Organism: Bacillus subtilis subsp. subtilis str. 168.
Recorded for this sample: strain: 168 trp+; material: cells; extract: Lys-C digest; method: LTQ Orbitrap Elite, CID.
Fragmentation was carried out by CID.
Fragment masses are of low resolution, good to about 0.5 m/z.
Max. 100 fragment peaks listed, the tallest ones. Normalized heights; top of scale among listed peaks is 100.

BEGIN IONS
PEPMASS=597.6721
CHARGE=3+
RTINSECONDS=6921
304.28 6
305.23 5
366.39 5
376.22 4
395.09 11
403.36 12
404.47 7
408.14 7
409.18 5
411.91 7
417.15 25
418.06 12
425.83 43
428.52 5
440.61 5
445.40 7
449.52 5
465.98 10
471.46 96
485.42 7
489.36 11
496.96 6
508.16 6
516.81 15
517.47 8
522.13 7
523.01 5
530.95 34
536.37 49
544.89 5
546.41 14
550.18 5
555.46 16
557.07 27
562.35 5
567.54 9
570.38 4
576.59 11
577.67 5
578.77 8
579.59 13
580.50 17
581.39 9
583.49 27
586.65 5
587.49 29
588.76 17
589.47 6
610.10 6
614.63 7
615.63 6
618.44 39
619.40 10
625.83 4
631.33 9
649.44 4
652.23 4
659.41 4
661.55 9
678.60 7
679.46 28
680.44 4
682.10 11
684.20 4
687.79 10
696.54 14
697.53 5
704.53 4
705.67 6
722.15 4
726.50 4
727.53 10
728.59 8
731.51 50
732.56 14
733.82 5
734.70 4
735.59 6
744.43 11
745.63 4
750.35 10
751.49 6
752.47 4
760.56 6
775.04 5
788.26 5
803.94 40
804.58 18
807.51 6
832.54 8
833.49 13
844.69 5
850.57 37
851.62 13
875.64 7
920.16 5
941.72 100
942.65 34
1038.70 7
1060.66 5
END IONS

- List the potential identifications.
  EAHELVK[Carbamyl]PILEAISAK, 90%

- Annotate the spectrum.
  y(5): 489.36
y(6): 618.44
y(7): 731.51
y(8): 844.69
y(9): 941.72
y(9)^2: 471.46
y(10)^2: 557.07
y(13)^2: 727.53
b(5): 580.50
b(6): 679.46
b(7): 850.57
b(7)^2: 425.83
b(9): 1060.66
b(9)^2: 530.95
b(10)^2: 587.49
b(12)^2: 687.79
b(5)-H2O: 562.35
b(7)-H2O: 832.54
b(7)-NH3: 833.49
y(6)+i: 619.40
b(6)+i: 680.44
y(7)+i: 732.56
b(7)+i: 851.62
y(9)+i: 942.65

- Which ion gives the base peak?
  m/z 941.72 is identified as y(9), representing the last 9 residues (PILEAISAK), charge 1+.